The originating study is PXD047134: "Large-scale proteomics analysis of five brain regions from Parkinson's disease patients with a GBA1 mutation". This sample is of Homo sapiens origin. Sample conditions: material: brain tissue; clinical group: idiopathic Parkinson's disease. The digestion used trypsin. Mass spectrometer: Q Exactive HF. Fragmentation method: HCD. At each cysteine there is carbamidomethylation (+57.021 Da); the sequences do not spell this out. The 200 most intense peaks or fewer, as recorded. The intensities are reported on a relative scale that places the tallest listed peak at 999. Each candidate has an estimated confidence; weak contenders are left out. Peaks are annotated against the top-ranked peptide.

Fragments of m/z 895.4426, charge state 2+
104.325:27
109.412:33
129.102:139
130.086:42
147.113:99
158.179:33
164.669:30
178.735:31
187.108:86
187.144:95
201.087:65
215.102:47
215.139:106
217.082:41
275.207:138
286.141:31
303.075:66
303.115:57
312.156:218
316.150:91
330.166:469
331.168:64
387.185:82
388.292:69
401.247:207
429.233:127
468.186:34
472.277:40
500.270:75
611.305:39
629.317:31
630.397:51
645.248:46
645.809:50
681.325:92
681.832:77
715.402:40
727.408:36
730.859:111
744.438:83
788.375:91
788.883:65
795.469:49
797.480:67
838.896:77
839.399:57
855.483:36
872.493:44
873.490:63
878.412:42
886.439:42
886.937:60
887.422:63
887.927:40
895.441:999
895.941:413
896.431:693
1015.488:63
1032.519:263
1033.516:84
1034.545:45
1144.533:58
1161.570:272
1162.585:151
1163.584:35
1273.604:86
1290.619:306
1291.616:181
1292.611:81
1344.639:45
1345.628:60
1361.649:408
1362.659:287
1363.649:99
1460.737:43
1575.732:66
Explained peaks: 147.113 is y1; 275.207 is y2; 388.292 is y3; 630.397 is y5; 744.438 is y6; 872.493 is y7; 1032.519 is y8; 1161.570 is y9; 1290.619 is y10; 645.809 is y10++; 1361.649 is y11; 681.325 is y11++; 1460.737 is y12; 730.859 is y12++; 1575.732 is y13; 788.375 is y13++; 838.896 is y14++; 215.139 is b2; 330.166 is b3; 429.233 is b4; 500.270 is b5; 629.317 is b6; 129.102 is y1-H2O; 130.086 is y1-NH3; 727.408 is y6-NH3; 1015.488 is y8-NH3; 1144.533 is y9-NH3; 1344.639 is y11-NH3; 312.156 is b3-H2O; 611.305 is b6-H2O; 187.144 is a2; 472.277 is a5; 886.439 is precursor-H2O++; 886.937 is precursor-NH3++; 895.441 is precursor++; 187.108 is DV-CO internal; 201.087 is AE internal; 215.102 is DV internal; 217.082 is TD internal; 286.141 is DVA internal; 316.150 is TDV internal; 387.185 is TDVA internal; 331.168 is b3 isotope; 681.832 is y11++ isotope; 788.883 is y13++ isotope; 839.399 is y14++ isotope; 895.941 is precursor++ isotope; 1033.516 is y8 isotope; 1291.616 is y10 isotope; 1292.611 is y10 2nd isotope; 1362.659 is y11 isotope
Sequences that fit:
* LTDVAEECQNNQLKK	99%
Modified residues: only the fixed ones; Chemical formula: C73H124N22O28S; Precursor error: +1.7 ppm; Matched intensity: 76%; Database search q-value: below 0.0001; Source protein: 1-phosphatidylinositol 4,5-bisphosphate phosphodiesterase beta-1 (PLCB1, Q9NQ66); Residues: 1042-1056; Taxon: Homo sapiens; Neutral mass: 1788.871 Da